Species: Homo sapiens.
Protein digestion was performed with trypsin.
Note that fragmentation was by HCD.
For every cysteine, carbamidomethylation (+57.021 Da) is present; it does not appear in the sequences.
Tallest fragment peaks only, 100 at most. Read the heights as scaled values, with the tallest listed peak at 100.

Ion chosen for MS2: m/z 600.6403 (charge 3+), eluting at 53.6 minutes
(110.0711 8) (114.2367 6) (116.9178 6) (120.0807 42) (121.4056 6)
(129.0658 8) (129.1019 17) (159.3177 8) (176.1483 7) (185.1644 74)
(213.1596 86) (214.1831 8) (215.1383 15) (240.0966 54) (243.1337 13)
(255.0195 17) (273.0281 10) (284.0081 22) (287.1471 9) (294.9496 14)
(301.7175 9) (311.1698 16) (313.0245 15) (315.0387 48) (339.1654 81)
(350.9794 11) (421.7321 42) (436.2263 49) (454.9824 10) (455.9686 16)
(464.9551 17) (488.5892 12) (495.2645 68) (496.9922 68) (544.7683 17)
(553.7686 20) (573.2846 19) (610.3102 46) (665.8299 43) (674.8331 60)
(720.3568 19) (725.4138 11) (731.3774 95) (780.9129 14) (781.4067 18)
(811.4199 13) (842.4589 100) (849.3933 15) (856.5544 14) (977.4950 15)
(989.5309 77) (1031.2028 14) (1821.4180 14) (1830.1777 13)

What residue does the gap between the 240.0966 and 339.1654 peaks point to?
With a residue mass of 99.0684, valine (V) matches the gap of 99.0688.

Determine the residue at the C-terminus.
R = arginine.

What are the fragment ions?
436.2263 [y3 +FNR] | 573.2846 [y4 +H] | 287.1471 [y4 2+] | 720.3568 [y5 +F] | 849.3933 [y6 +E] | 977.4950 [y7 +K] | 553.7686 [y8 2+ +E] | 610.3102 [y9 2+ +L] | 674.8331 [y10 2+ +E] | 731.3774 [y11 2+ +L] | 780.9129 [y12 2+ +V] | 240.0966 [b2 +[-17.0265]-QQ] | 339.1654 [b3 +V] | 544.7683 [y8-H2O 2+] | 665.8299 [y10-H2O 2+] | 311.1698 [a3] | 185.1644 [int. VL-CO] | 213.1596 [int. VL] | 215.1383 [int. LE-CO] | 243.1337 [int. LE] | 110.0711 [imm. H] | 120.0807 [imm. F]

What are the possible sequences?
[-17.0265]-QQVLELEKEFHFNR
ID confidence: 99%